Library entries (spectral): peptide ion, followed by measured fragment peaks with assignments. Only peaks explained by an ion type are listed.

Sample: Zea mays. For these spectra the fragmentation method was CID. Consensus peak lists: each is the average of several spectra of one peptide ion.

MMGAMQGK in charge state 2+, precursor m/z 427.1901
235.087 [7] a2
314.177 [11] y3-H2O
315.157 [14] y3-NH3
320.102 [7] b3
332.182 [11] y3
446.199 [3] y4-NH3
463.224 [23] y4
534.263 [9] y5
574.260 [8] y6-NH3
591.283 [100] y6
705.298 [5] y7-NH3
722.321 [73] y7
Chance of being right: 99%